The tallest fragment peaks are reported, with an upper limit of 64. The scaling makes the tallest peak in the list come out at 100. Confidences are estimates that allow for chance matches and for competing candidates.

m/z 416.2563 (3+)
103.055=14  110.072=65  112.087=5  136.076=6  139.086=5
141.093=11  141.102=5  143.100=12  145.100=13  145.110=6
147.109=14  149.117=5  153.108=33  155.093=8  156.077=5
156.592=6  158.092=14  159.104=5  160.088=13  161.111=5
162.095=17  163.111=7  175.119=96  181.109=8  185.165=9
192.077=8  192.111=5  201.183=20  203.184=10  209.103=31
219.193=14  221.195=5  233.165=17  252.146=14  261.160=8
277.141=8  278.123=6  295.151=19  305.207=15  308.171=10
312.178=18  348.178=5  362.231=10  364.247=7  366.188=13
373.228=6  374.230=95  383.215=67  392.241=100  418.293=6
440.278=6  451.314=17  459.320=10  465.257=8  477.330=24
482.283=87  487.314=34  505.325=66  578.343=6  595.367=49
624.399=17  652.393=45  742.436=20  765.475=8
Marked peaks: Imm-H at 110.072, Imm-R-NH3 at 112.087, y2(2+) at 156.592, y1-NH3 at 158.092, y1 at 175.119, int(AH-CO) at 181.109, y3(2+) at 192.111, int(AH) at 209.103, int(IF-CO) at 233.165, int(IF) at 261.160, y2-NH3 at 295.151, int(VAH) at 308.171, y2 at 312.178, a1 at 364.247, y3-NH3 at 366.188, y3 at 383.215, b1 at 392.241, y4-NH3 at 465.257, a2 at 477.330, y4 at 482.283, b2-H2O at 487.314, b2 at 505.325, y5-NH3 at 578.343, y5 at 595.367, a3 at 624.399, b3 at 652.393, y6 at 742.436, b4 at 765.475
Best match: (+304.21)-SIFLVAHR
Probability correct: 99%
Runners-up: none
Mods: an iTRAQ 8-plex tag on the N-terminus
Molecular formula: C51[13C]7H95N16[15N]O13
Calculated mass: 1245.7500 Da
Matched intensity: 66%
Bond coverage: 7 of 7
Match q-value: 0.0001
Protein match: Signal peptidase complex subunit 2 (SPCS2, Q15005)
Residues: 138-145
Protein's organism: Homo sapiens
Neutral mass: 1245.747 Da
Stretches of unproven order: none

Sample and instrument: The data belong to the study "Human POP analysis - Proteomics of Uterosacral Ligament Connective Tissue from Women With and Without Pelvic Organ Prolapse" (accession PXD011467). Sample source (organism): Homo sapiens. The sample: material: uterosacral ligament connective tissue. Digestion protease: trypsin. Data were collected on Q Exactive.